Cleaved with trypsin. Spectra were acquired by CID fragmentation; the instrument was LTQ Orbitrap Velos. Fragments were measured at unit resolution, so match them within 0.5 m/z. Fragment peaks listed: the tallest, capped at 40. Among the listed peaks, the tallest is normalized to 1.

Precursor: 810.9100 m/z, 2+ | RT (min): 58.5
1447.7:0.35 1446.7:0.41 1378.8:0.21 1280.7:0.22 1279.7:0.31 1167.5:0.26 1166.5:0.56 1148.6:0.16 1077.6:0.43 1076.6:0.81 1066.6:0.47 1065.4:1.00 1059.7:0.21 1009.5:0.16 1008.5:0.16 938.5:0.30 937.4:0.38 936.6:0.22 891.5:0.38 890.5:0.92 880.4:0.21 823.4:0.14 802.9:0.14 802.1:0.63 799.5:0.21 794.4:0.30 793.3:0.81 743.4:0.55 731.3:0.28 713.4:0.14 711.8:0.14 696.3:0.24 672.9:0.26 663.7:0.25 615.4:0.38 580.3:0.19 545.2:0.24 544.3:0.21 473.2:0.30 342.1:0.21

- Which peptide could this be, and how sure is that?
  TESNLWFQAAQAVR
Estimated confidence: 0.99
Close rivals: n/a

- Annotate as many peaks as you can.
  y4	473.2
y5	544.3
y6	615.4
y7	743.4
y8	890.5
y9	1076.6
y12^2+	696.3
b5	545.2
b6	731.3
b10	1148.6
b13	1446.7
b6-H2O	713.4
b9-H2O or y9-NH3	1059.7
precursor-H2O^2+	802.1
y8 iso1	891.5
y9 iso1	1077.6
b13 iso1	1447.7